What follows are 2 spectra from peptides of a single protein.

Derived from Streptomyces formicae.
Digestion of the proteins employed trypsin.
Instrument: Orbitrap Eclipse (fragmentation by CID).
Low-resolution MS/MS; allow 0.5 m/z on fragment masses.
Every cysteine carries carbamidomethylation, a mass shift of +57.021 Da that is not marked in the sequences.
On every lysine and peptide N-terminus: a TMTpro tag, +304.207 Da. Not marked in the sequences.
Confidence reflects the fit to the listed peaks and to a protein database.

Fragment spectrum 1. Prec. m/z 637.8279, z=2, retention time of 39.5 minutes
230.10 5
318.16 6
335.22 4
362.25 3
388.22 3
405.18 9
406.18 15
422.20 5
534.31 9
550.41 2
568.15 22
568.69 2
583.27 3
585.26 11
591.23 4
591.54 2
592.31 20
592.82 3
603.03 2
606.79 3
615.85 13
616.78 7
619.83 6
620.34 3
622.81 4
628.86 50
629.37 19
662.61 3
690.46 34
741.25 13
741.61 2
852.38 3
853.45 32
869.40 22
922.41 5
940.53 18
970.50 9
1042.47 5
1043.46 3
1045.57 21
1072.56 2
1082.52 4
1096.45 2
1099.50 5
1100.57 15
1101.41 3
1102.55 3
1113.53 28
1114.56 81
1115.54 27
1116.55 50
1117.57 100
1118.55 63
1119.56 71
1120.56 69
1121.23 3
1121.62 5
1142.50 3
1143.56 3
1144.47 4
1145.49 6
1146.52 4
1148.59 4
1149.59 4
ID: TQGVYSCR [0.99]
Ions assigned: 628.86 = p-H2O²⁺, 690.46 = b4, 853.45 = b5, 869.40 = y7, 568.15 = y4-NH3, 940.53 = b6, 406.18 = b1, 1100.57 = b7, 741.25 = y6, 585.26 = y4, 405.18 = y3-NH3, 534.31 = b2, 318.16 = y2-NH3, 422.20 = y3, 922.41 = b6-H2O, 1082.52 = b7-H2O, 335.22 = y2, 591.23 = b3, 1101.41 = b7 isotope, 852.38 = y7-NH3, 1072.56 = a7

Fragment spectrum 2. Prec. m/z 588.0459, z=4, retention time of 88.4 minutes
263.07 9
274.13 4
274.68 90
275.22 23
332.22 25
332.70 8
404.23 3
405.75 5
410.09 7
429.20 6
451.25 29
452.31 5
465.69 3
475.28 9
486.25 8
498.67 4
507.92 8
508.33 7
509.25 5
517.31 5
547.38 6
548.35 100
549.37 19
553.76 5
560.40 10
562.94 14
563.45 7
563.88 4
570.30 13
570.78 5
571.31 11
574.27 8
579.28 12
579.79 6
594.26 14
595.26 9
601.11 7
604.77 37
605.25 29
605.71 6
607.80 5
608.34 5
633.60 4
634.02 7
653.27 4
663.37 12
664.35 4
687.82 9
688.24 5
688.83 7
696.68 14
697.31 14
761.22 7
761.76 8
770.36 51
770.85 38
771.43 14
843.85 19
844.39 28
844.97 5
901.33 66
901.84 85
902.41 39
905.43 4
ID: FESHCGWPSFFDPK [0.99]
Ions assigned: 548.35 = y2, 274.68 = y2²⁺, 901.84 = b12²⁺, 770.36 = b10²⁺, 604.77 = b7²⁺, 451.25 = y1, 332.22 = y3²⁺, 843.85 = b11²⁺, 549.37 = y2 isotope, 696.68 = b9²⁺, 663.37 = y3, 687.82 = b9-H2O²⁺, 653.27 = b8²⁺

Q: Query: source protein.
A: peptide-methionine (R)-S-oxide reductase (KY5_6259, A0A291QIC4).

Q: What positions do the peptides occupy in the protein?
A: TQGVYSCR (42-49), FESHCGWPSFFDPK (62-75).

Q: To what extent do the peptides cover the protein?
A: Coverage by residue: 22 of 135 (16%).